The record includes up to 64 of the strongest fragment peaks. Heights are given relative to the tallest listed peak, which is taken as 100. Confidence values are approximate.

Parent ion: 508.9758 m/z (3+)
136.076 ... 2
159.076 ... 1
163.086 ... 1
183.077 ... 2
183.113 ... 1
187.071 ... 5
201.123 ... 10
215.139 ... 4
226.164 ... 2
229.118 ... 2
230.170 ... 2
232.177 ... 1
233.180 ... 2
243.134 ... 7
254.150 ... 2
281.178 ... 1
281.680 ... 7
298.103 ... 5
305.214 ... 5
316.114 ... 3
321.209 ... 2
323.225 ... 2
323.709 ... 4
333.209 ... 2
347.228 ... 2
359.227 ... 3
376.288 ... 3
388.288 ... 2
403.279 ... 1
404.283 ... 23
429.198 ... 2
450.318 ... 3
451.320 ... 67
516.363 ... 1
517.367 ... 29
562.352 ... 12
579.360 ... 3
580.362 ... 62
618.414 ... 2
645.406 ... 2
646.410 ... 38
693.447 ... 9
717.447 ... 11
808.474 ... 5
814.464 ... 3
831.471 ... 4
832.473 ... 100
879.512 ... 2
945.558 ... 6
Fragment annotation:
mz,ion
159.076,internal AD-CO
187.071,internal AD
201.123,internal DL-CO
215.139,internal IE-CO
226.164,y_1^2
229.118,internal DL
243.134,internal IE
281.680,y_2-H2O^2
298.103,internal EAD-H2O
305.214,whole tag
316.114,internal EAD
347.228,y_3^2
376.288,a_1
404.283,b_1
429.198,internal IEAD
451.320,y_1
517.367,b_2
562.352,y_2-H2O
580.362,y_2
618.414,a_3
646.410,b_3
693.447,y_3
717.447,b_4
808.474,y_4
814.464,b_5-H2O
832.473,b_5
879.512,y_5
945.558,b_6
Likeliest peptide: [+304.2071]-VIEADLEK[+304.2071], 0.99
Molecular formula: C56[13C]14H119N11[15N]4O21; Calculated mass: 1523.9056 Da; Precursor error: -0.0 ppm; Bond coverage: 7 of 7; Taxon: Mus musculus; Neutral mass: 1523.906 Da; Order not shown by the fragments: none

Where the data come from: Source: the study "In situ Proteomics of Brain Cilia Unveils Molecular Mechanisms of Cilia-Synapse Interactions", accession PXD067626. This sample is of Mus musculus origin. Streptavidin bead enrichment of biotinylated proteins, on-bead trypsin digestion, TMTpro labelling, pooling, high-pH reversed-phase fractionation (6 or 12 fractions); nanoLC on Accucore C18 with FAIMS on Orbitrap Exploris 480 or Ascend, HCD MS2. Sample conditions: extract: streptavidin-enriched biotinylated proteins; fraction: fraction 4. Proteolysis: trypsin. The experiment used HCD for fragmentation.